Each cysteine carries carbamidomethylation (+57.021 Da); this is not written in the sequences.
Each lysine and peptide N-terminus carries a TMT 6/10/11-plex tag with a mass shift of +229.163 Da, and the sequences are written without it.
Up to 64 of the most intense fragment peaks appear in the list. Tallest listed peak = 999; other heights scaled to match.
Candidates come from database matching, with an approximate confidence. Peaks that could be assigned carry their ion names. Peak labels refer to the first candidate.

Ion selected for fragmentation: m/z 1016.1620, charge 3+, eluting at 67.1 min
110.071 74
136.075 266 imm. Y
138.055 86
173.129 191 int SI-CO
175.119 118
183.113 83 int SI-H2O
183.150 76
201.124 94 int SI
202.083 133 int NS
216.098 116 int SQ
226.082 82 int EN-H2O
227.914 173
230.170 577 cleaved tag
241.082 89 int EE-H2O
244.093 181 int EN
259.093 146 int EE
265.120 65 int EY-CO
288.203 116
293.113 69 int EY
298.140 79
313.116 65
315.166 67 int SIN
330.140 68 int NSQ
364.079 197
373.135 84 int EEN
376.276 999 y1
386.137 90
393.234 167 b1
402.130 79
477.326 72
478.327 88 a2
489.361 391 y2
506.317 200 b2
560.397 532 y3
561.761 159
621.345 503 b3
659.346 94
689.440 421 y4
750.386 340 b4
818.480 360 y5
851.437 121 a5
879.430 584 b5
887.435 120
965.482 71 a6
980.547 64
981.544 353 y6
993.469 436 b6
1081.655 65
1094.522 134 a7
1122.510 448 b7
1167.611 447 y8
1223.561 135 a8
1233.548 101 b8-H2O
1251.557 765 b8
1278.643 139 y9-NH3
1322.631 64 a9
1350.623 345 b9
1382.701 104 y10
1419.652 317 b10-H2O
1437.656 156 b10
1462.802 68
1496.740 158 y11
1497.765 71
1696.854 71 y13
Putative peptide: YLDEENEEVSINSQGEYEEALK
Assignment confidence: 0.99
Alternatives: none
PTMs: only the fixed ones
Calculated monoisotopic mass: 3045.4708 Da
Error: -2.2 ppm
Backbone bonds with an ion: 19 of 21
Protein: Next to BRCA1 gene 1 protein (NBR1, Q14596)
Protein positions: 48-69
Protein's organism: Homo sapiens
Precursor neutral mass: 3045.464 Da

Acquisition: Derived from Homo sapiens. Recorded for this sample: strain: HEK293; material: cell lysate; treatment: anti-myc co-immunoprecipitation (PMP22 bait); extract: anti-myc immunoprecipitate; method: TMT 6-plex, MudPIT LC-MS/MS. Enzymatic digestion was performed using trypsin. Tandem mass spectra were obtained by HCD.